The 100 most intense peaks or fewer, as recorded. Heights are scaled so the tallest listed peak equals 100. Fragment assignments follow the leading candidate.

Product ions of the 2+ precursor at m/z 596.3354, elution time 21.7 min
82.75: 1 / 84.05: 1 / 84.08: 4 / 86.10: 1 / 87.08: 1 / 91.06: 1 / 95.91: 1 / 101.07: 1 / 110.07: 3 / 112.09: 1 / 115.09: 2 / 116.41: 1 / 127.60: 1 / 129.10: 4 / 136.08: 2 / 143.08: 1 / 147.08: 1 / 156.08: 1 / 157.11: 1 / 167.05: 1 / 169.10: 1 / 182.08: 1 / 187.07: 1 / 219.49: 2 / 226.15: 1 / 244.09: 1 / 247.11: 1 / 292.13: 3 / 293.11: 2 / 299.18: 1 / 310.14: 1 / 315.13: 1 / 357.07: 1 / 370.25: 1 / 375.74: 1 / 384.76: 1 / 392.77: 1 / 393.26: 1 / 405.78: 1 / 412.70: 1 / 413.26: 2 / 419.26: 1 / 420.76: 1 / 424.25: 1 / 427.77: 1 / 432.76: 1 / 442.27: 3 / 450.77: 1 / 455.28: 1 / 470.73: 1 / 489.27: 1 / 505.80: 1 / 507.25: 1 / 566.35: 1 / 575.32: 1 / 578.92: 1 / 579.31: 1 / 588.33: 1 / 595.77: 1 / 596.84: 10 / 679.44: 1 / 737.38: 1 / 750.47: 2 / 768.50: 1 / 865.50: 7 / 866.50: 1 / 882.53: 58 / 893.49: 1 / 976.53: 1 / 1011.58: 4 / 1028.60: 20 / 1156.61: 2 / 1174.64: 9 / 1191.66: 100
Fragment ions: 182.08 y1 +Y; 310.14 y2 +Q; 737.38 y6; 893.49 y7 +R; 143.08 b2 +AA; 299.18 b3 +R; 455.28 b4 +R; 882.53 b8; 505.80 b9^2+ +Q; 292.13 y2-H2O; 293.11 y2-NH3; 566.35 b5-NH3; 679.44 b6-NH3; 750.47 b7-NH3; 375.74 b7-NH3^2+; 865.50 b8-NH3; 115.09 a2; 1191.66 p; 315.13 int. ADQ; 84.05 immonium Q-NH3; 84.08 immonium K-NH3; 86.10 immonium L/I; 101.07 immonium Q; 112.09 immonium R-NH3; 136.08 immonium Y; 866.50 b8-NH3 13C
Best hit: AARRKLADQY (90%)
Precursor error: +3.6 ppm; Intensity explained: 72%; Bond coverage: 5 of 9; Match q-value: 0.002

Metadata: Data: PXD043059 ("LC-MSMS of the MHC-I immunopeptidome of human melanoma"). The analysed material came from Homo sapiens. Conditions of this sample: extract: MHC class I immunoprecipitated peptides. Digestion protocol: none (no protease). Analysis was carried out on orbitrap.